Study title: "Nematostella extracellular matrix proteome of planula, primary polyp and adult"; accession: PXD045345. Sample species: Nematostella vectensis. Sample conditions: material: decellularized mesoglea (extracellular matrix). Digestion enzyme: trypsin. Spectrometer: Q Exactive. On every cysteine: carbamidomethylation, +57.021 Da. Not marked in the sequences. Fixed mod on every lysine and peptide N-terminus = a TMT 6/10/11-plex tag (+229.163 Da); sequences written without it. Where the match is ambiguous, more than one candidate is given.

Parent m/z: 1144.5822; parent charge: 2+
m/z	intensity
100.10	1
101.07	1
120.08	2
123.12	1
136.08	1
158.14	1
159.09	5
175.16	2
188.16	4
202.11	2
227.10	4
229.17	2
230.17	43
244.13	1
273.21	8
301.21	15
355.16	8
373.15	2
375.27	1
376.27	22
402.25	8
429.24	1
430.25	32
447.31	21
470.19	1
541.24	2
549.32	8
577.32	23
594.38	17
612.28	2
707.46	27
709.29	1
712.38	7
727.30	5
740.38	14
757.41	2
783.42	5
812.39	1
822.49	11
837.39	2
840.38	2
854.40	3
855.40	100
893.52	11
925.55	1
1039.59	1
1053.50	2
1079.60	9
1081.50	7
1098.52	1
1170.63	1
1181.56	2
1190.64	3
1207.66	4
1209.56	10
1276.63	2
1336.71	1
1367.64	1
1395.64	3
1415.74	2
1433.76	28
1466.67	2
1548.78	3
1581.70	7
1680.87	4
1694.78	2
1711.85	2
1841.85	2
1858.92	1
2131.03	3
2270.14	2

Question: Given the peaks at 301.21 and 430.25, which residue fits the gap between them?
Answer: For a gap of 129.04, the match is glutamate (E), with residue mass 129.04.

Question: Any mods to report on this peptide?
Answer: No, nothing to report.

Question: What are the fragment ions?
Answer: y1 +K at 376.27; y2 +A at 447.31; y3 +F at 594.38; y4 +L at 707.46; y5 +D at 822.49; y6 +A at 893.52; y7 +W at 1079.60; y8 +Q at 1207.66; y9 +E at 1336.71; y10 +P at 1433.76; y11 +D at 1548.78; y12 +Y at 1711.85; y13 +F at 1858.92; b1 +A at 301.21; b2 +E at 430.25; b3 +F at 577.32; b4 +Y at 740.38; b5 +D at 855.40; b7 +PE at 1081.50; b8 +Q at 1209.56; b9 +W at 1395.64; b10 +A at 1466.67; b11 +D at 1581.70; b12 +L at 1694.78; b13 +F at 1841.85; y8-NH3 at 1190.64; y10-H2O at 1415.74; b5-H2O at 837.39; a1 at 273.21; a2 at 402.25; a3 at 549.32; a4 at 712.38; a7 at 1053.50; a8 at 1181.56; a9 at 1367.64; int PE at 227.10; int PEQ at 355.16; int WAD at 373.15; int DPEQ at 470.19; int PEQW at 541.24; int PEQWA at 612.28; int PEQWAD at 727.30; imm. Q at 101.07; imm. F at 120.08; imm. Y at 136.08; imm. W at 159.09; intact tag at 230.17

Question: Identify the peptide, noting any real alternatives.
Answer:
* AEFYDPEQWADLFAK | 99%

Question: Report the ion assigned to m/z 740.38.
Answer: Assignment for m/z 740.38: b4, i.e. the first 4 residues (AEFY), charge 1+.

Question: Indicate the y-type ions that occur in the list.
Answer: y1, y2, y3, y4, y5, y6, y7, y8, y9, y10, y11, y12 and y13.

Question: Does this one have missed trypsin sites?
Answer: No missed sites.